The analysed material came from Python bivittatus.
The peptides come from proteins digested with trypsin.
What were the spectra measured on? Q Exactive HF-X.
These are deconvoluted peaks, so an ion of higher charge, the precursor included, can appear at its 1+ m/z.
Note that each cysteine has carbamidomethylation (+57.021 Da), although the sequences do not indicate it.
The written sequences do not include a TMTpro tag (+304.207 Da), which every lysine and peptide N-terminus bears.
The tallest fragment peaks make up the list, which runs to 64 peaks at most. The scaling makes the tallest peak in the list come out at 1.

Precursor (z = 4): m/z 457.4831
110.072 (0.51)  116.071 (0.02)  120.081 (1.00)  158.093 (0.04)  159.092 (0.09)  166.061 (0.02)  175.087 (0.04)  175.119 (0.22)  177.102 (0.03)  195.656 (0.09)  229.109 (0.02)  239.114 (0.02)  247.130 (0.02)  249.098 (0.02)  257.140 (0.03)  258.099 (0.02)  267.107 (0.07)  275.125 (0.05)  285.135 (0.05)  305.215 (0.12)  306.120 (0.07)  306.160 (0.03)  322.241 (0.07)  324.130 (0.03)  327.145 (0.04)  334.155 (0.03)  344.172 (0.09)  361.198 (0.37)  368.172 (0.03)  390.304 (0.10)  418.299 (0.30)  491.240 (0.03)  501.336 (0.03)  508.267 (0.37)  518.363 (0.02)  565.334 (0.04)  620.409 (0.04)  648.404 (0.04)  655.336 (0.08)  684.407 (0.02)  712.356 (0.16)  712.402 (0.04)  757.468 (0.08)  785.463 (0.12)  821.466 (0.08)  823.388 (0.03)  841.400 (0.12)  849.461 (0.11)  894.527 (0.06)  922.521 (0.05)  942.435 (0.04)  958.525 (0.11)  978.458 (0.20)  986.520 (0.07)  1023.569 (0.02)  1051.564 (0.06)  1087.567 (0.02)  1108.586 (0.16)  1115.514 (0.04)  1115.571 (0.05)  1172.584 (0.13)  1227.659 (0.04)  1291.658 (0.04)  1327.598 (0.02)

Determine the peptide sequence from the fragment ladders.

The precursor ion (m/z 457.4831, charge 4+) has a neutral mass of 1825.903 Da.

Start at 19.018 (water plus a proton) and follow the y series from the C-terminus:
y1 175.119: +156.101 = R
y2 361.198: +186.079 = W
y3 508.267: +147.069 = F
y4 655.336: +147.069 = F
y5 712.356: +57.020 = G
y6 841.400: +129.044 = E
y7 978.458: +137.058 = H
y8 1115.514: +137.056 = H
MH+ exceeds the last y ion by 711.40, corresponding to an unassigned stretch

b series, read from the N-terminus, beginning at a proton (1.007):
b1 418.299: +417.292 = L/I with the terminal +304.21
b2 565.334: +147.035 = M(+15.99)
b3 712.402: +147.068 = F
b4 849.461: +137.059 = H
b5 986.520: +137.059 = H
b6 1115.571: +129.051 = E
b7 1172.584: +57.013 = G

For the matched peptide, IM[Oxidation]FHHEGFFWR, the calculated mass is 1825.905 Da. Note that the steps do not separate L from I.

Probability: 0.99
Peak labels: 110.07 = imm. H | 120.08 = imm. F | 158.09 = y1-NH3 | 159.09 = imm. W | 175.12 = y1 | 239.11 = HE-CO internal | 247.13 = HH-CO internal | 249.10 = HE-H2O internal | 257.14 = FH-CO internal | 267.11 = HE internal | 275.13 = HH internal | 285.14 = FH internal | 305.22 = tag ion | 306.12 = HEG-H2O internal | 306.16 = FW-CO internal | 324.13 = HEG internal | 334.16 = FW internal | 344.17 = y2-NH3 | 361.20 = y2 | 390.30 = a1 | 418.30 = b1 | 491.24 = y3-NH3 | 501.34 = b2-CH4SO | 508.27 = y3 | 565.33 = b2 | 648.40 = b3-CH4SO | 655.34 = y4 | 684.41 = a3 | 712.36 = y5 | 712.40 = b3 | 785.46 = b4-CH4SO | 821.47 = a4 | 823.39 = y6-H2O | 841.40 = y6 | 849.46 = b4 | 922.52 = b5-CH4SO | 958.53 = a5 | 978.46 = y7 | 986.52 = b5 | 1051.56 = b6-CH4SO | 1087.57 = a6 | 1108.59 = b7-CH4SO | 1115.51 = y8 | 1115.57 = b6 | 1172.58 = b7